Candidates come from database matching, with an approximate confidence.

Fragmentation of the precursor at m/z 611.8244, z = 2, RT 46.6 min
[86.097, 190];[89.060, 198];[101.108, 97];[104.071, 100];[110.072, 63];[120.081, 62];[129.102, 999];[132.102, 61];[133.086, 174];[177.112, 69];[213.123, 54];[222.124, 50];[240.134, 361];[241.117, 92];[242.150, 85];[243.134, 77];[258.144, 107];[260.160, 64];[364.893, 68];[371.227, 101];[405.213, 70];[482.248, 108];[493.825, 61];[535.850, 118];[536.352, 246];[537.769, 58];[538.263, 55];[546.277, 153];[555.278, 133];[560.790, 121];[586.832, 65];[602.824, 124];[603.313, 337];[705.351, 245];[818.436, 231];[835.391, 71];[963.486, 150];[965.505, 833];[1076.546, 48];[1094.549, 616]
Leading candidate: KEFLSRSDQL
Confidence: 99%
Alternative assignments: n/a
Mass error: -0.9 ppm; Backbone bonds with an ion: 6 of 9; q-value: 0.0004; Taxon: Homo sapiens; Observed mass: 1221.634 Da
Fragment matches:
132.10 y1
260.16 y2
705.35 y6
818.44 y7
965.51 y8
1094.55 y9
258.14 b2
405.21 b3
963.49 b8
482.25 b8(2+)
546.28 b9(2+)
242.15 y2-H2O
243.13 y2-NH3
1076.55 y9-H2O
240.13 b2-H2O
241.12 b2-NH3
537.77 b9-NH3(2+)
101.11 a1
602.82 precursor-H2O(2+)
603.31 precursor-NH3(2+)
86.10 immonium L/I
120.08 immonium F

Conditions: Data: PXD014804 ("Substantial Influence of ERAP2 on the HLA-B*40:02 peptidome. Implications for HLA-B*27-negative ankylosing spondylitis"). The sample was obtained from Homo sapiens. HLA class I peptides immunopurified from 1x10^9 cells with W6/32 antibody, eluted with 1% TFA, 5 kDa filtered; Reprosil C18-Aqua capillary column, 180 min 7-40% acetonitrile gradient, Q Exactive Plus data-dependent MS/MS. Experimental condition: strain: HMy2.C1R transfected with HLA-B*40:02; material: B lymphoblastoid cells; extract: HLA class I-bound peptides (W6/32 immunoaffinity, acid elution). Proteolytic digestion was not part of the sample preparation. How were the ions fragmented? By HCD.